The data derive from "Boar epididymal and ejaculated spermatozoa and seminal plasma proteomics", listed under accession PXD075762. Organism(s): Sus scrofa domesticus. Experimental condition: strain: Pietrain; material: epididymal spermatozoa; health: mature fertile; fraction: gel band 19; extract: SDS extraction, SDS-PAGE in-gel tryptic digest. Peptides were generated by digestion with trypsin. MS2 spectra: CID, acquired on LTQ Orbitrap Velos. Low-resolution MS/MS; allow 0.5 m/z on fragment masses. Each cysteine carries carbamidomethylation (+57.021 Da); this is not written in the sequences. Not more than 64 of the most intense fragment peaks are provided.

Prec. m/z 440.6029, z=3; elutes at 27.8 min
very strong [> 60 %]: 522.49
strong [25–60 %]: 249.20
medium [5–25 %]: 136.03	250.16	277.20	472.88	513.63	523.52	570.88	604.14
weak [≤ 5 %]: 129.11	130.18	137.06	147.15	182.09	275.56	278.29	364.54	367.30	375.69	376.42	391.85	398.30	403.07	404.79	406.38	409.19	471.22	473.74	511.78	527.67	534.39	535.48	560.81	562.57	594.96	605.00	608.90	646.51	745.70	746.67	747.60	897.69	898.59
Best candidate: LYVAKVEELKK (almost certain)
Modifications: none; Molecular formula: C62H106N14O17; Theoretical neutral mass: 1318.7860 Da; Error: +0.6 ppm; Explained intensity: 74%
Fragment assignments:
129.11	y1-H2O
136.03	immonium Y
147.15	y1
249.20	a2
277.20	b2
472.88	y8^2
513.63	y9-H2O^2
522.49	y9^2
594.96	y10-H2O^2
604.14	y10^2